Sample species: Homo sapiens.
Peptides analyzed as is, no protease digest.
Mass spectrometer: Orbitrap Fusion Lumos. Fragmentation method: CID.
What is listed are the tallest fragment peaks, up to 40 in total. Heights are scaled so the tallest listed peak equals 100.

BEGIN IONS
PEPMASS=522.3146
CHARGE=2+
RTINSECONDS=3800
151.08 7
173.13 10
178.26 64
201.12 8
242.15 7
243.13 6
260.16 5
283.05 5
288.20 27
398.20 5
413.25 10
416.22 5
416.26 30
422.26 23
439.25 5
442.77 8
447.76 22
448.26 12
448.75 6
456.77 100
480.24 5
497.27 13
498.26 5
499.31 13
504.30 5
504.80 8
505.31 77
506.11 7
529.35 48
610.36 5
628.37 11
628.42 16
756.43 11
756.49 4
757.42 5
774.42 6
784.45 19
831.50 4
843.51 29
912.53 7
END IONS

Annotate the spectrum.
288.20	y2+
416.26	y3+
529.35	y4+
628.42	y5+
843.51	y7+
422.26	y7++
201.12	b2+
416.22	b4+
628.37	b6+
756.43	b7+
912.53	b8+
456.77	b8++
413.25	y7-H2O++
398.20	b4-H2O+
497.27	b5-H2O+
498.26	b5-NH3+
610.36	b6-H2O+
447.76	b8-H2O++
448.26	b8-NH3++
173.13	a2+
260.16	a3+
242.15	internal-LQ

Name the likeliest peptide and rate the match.
SLSQVLQRL
Chance of being right: 99%

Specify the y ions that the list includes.
y2, y3, y4, y5 and y7.

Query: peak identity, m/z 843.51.
That's y7+ at m/z 843.51, in other words the last 7 residues (SQVLQRL), charge 1+.